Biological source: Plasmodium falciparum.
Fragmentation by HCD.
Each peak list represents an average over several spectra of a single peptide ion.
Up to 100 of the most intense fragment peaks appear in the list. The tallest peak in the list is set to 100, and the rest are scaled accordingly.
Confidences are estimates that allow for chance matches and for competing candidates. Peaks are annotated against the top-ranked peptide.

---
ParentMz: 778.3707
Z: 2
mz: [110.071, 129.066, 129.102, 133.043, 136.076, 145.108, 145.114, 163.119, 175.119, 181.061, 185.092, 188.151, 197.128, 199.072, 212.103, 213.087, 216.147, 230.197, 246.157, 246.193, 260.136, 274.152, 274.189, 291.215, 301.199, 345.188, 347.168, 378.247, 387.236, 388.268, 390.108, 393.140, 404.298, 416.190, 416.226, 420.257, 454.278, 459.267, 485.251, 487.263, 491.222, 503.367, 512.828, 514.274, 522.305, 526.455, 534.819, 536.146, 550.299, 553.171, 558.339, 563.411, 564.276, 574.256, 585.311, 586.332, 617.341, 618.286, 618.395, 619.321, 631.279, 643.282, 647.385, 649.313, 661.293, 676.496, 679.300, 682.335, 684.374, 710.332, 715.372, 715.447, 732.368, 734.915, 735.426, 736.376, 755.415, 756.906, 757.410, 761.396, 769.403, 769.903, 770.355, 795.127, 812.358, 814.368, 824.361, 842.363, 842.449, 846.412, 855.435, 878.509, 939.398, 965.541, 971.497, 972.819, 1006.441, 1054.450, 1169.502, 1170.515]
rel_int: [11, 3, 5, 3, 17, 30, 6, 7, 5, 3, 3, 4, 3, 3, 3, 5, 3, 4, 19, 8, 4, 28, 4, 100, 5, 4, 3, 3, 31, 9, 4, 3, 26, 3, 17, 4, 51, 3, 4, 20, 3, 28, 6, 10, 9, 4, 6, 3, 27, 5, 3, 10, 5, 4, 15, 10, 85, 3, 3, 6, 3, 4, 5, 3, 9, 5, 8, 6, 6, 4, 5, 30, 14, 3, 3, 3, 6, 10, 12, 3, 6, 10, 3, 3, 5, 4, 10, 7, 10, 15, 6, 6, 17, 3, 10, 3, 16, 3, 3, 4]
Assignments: 291.215 (y(1)) | 617.341 (y(3)) | 454.278 (y(2)) | 387.236 (b(2)) | 145.108 (intact tag) | 274.152 (b(1)) | 550.299 (b(3)) | 246.157 (a(1)) | 939.398 (b(6)) | 136.076 (immonium Y) | 1006.441 (y(6)) | 846.412 (y(5)) | 732.368 (y(4)) | 522.305 (a(3)) | 682.335 (a(4)) | 553.171 (internal YC[Carbamidomethyl]ND) | 274.189 (y(1)-NH3) | 710.332 (b(4)) | 390.108 (internal C[Carbamidomethyl]ND) | 1170.515 (y(7) M+1) | 1169.502 (y(7)) | 393.140 (internal NDY) | 133.043 (immonium C(cam))
Peptide: [iTRAQ4plex]-EIYC[Carbamidomethyl]NDYYK[iTRAQ4plex]
Confidence: 0.99
Other candidates: none close
Monoisotopic mass: 1554.7268 Da
Protein: MATH and LRR domain-containing protein PFE0570w (PFE0570w, Q8I3Z1)
Protein positions: 7204-7212